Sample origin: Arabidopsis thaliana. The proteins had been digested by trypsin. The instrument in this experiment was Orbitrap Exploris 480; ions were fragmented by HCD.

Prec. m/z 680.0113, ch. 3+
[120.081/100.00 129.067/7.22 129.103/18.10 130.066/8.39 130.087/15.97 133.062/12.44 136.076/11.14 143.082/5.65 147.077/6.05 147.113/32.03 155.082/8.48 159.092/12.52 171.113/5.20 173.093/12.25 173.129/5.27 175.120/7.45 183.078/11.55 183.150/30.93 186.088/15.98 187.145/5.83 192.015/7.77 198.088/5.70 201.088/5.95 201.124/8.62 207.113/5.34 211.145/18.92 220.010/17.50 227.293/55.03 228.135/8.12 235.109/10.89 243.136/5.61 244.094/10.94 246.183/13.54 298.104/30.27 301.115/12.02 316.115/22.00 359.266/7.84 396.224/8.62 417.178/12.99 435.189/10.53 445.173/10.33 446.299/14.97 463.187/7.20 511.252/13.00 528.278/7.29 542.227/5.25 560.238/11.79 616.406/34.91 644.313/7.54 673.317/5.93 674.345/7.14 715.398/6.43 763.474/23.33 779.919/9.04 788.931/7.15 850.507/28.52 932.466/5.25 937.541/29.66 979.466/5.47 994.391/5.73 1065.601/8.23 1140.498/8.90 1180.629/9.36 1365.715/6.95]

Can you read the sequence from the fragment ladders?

A precursor at m/z 680.0113 with charge 3+ means a neutral mass of 2037.012 Da.

y ladder as read from the C-terminus, with water plus a proton (19.018) as the base:
y1 147.113: +128.095 = K
y2 246.183: +99.070 = V
y3 359.266: +113.083 = L/I
y4 446.299: +87.033 = S
y6 616.406: +170.107 = tentatively A + V, or G + L/I, order unknown
y7 763.474: +147.068 = F
y8 850.507: +87.033 = S
y9 937.541: +87.034 = S
y10 1065.601: +128.060 = Q
y11 1180.629: +115.028 = D
y13 1365.715: +185.086 = tentatively A + N, or G + Q, order unknown
Difference between MH+ and the last y ion: 672.30 = a stretch that the mass alone does not identify

b series, reading in from the N-terminus, initial value a proton (1.007):
b2 201.088: +200.081 = tentatively A + E, order unknown
b3 316.115: +115.027 = D
b4 463.187: +147.072 = F
b5 560.238: +97.051 = P
b6 673.317: +113.079 = L/I

Combined: [200.081 Da]DFPL[185.086 Da]DQSSF[170.107 Da]SLVK. These steps give only the mass of each gap. L stands for leucine or isoleucine, which have the same mass.

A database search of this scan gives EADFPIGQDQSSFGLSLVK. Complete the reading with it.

Gap 200.081 -> EA (200.080)
Gap 185.086 -> GQ (185.080)
Gap 170.107 -> GL (170.106)
The whole peptide comes to 2037.005 Da, against 2037.012 measured.

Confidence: secure
Matched peaks: immonium F 120.081, y1-H2O+ 129.103, y1-NH3+ 130.087, y1+ 147.113, int(IG) 171.113, a2+ 173.093, int(LS-CO) 173.129, b2-H2O+ 183.078, int(PI-CO) 183.150, int(GQ) 186.088, b2+ 201.088, int(LS) 201.124, int(SF-CO) 207.113, int(PI) 211.145, int(SF) 235.109, int(QD) 244.094, y2+ 246.183, b3-H2O+ 298.104, int(GQD) 301.115, b3+ 316.115, y3+ 359.266, int(PIGQ) 396.224, a4+ 435.189, b4-H2O+ 445.173, y4+ 446.299, b4+ 463.187, int(PIGQD) 511.252, b5-H2O+ 542.227, b5+ 560.238, y6+ 616.406, b6+ 673.317, y7+ 763.474, y15-NH3++ 779.919, y8+ 850.507, y9+ 937.541, y10+ 1065.601, y11+ 1180.629, y13+ 1365.715